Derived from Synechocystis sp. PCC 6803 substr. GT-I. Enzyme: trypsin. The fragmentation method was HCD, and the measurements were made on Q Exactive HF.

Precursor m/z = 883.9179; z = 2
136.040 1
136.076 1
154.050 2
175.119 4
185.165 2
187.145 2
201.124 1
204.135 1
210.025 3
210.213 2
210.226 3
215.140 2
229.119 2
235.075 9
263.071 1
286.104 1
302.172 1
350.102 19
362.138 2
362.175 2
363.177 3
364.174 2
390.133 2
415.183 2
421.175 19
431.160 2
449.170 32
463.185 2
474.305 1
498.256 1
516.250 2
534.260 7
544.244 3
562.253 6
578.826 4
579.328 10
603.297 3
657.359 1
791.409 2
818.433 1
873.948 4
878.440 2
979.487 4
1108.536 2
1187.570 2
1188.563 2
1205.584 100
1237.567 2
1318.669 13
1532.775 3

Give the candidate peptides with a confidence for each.
SM[+15.9949]DVIPETSGMETVVR
Confidence: 0.99

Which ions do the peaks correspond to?
175.119 → y1
201.124 → internal TV
235.075 → b2
263.071 → internal M[+15.9949]D
286.104 → b3-CH4SO
350.102 → b3
362.138 → internal M[+15.9949]DV
415.183 → internal PETS
421.175 → a4
431.160 → b4-H2O
449.170 → b4
474.305 → y4
498.256 → b5-CH4SO
534.260 → a5
544.244 → b5-H2O
562.253 → b5
603.297 → y11^2
791.409 → y7
878.440 → y8
979.487 → y9
1108.536 → y10
1187.570 → y11-H2O
1188.563 → y11-NH3
1205.584 → y11
1318.669 → y12
1532.775 → y14

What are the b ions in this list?
b2, b3, b4 and b5.